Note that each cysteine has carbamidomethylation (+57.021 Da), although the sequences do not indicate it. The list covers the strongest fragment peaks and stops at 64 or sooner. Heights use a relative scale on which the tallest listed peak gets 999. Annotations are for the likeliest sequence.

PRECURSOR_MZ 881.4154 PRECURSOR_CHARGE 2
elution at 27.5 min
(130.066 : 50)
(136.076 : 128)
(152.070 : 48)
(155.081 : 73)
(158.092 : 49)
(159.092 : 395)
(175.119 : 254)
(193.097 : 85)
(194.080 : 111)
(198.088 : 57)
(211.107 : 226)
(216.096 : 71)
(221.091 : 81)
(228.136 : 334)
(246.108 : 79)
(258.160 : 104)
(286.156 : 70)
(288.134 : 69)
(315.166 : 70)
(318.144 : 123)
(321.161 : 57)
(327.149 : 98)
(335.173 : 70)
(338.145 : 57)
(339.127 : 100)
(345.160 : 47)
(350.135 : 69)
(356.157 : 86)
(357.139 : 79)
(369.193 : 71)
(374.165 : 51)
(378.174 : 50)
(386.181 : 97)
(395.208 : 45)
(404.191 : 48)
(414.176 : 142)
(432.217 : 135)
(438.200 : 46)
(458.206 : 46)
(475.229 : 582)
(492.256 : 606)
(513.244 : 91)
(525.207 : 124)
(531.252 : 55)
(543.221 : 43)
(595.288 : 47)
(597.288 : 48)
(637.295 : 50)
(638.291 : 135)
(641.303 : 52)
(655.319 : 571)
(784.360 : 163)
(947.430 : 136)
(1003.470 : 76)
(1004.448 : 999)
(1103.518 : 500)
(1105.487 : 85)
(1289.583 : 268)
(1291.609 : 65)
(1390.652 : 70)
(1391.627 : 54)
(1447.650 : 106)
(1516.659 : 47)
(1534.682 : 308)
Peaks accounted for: [(175.119, "y(1)"), (395.208, "y(3)"), (492.256, "y(4)"), (655.319, "y(5)"), (784.360, "y(6)"), (947.430, "y(7)"), (1004.448, "y(8)"), (1103.518, "y(9)"), (1289.583, "y(10)"), (1390.652, "y(11)"), (1447.650, "y(12)"), (1534.682, "y(13)"), (228.136, "b(2)"), (315.166, "b(3)"), (158.092, "y(1)-17"), (321.161, "y(2)-17"), (378.174, "y(3)-17"), (475.229, "y(4)-17"), (638.291, "y(5)-17"), (1516.659, "y(13)-18"), (211.107, "b(2)-17"), (641.303, "b(6)-18"), (155.081, "internal PG"), (193.097, "internal GY-28"), (198.088, "internal QS-18"), (216.096, "internal QS"), (221.091, "internal GY"), (246.108, "internal SGT"), (258.160, "internal WV-28"), (286.156, "internal WV"), (288.134, "internal TW"), (318.144, "internal YPG"), (350.135, "internal GYQ(deam)"), (374.165, "internal QSGT"), (136.076, "imm(Y)"), (159.092, "imm(W)")]
Peptide call: VQSGTWVGYQ(deam)YPGYR
Confidence: 0.99
Chemical formula: C82H112N20O24 | Monoisotopic mass: 1760.8158 Da | Precursor mass error: +0.2 ppm | Bonds covered: 12 of 14 | Protein match: Beta-crystallin B2 (Crybb2, P62696) | Protein's organism: Mus musculus | Precursor neutral mass: 1760.816 Da

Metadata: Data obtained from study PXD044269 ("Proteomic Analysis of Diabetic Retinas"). The origin of the sample is Mus musculus. The study asks how diabetes changes the retinal proteome and O-glycoproteome in mice. Retinas from streptozotocin-induced diabetic and vehicle-treated control mice were taken 12 weeks after injection and analysed by global GeLC-MS/MS proteomics, with a separate O-glycan enriched workflow. Recorded for this sample: strain: C57BL/6J; material: retina; extract: global proteome (no glycan enrichment). Proteins were proteolysed with trypsin. Fragmentation was carried out by HCD, with LTQ Orbitrap Velos as the instrument.